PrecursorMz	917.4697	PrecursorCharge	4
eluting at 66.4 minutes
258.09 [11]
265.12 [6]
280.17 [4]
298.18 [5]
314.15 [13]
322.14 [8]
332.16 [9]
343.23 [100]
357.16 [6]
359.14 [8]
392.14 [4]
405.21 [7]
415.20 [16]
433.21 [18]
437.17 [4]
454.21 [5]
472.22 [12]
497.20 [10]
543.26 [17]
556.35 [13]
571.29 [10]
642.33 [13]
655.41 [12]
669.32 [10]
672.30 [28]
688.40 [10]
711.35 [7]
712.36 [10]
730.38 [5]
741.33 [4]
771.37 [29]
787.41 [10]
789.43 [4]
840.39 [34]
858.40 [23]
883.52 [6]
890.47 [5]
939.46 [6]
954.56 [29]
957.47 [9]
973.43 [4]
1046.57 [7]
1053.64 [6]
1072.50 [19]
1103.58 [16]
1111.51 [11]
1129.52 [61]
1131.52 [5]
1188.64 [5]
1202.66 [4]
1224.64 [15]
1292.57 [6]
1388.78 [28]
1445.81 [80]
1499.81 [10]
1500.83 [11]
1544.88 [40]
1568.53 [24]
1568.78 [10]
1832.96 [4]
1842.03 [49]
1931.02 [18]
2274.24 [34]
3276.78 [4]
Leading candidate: VPC[Carbamidomethyl]TLAESVDGYTPSFTPTVVGPHTVAVEVGGVPVK
Assignment confidence: near certain
Alternative assignments: none close
PTMs: carbamidomethylation on C3 | Elemental formula: C165H260N40O52S | Calculated mass: 3665.8651 Da | Precursor mass error: -4.2 ppm | Bond coverage: 20 of 35 | Measured neutral mass: 3665.850 Da | Residues the ladder does not order: V1-C3, T4-L5, P14-T17, P18-V20, P23-T25, V28-E29, G31-V33, P34-K36
Peak assignments: 343.23 (y3) | 556.35 (y6) | 655.41 (y7) | 883.52 (y9) | 954.56 (y10) | 1053.64 (y11) | 1388.78 (y14) | 1445.81 (y15) | 1544.88 (y16) | 1842.03 (y19) | 2274.24 (y23) | 357.16 (b3) | 571.29 (b5) | 642.33 (b6) | 771.37 (b7) | 858.40 (b8) | 957.47 (b9) | 1072.50 (b10) | 1129.52 (b11) | 1292.57 (b12) | 840.39 (b8-H2O) | 939.46 (b9-H2O) | 1111.51 (b11-H2O) | 258.09 (int(PC[Carbamidomethyl])) | 265.12 (int(YT)) | 280.17 (int(PTV-H2O)) | 298.18 (int(PTV)) | 314.15 (int(PSF-H2O)) | 322.14 (int(GYT)) | 332.16 (int(PSF)) | 359.14 (int(PC[Carbamidomethyl]T)) | 433.21 (int(TPSF)) | 437.17 (int(DGYT)) | 472.22 (int(PC[Carbamidomethyl]TL)) | 543.26 (int(PC[Carbamidomethyl]TLA)) | 672.30 (int(PC[Carbamidomethyl]TLAE))

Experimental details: Organism(s): Schistosoma mansoni. The sample: material: esophageal fragment; time: adult, 45 days after mouse infection. Enzyme: trypsin.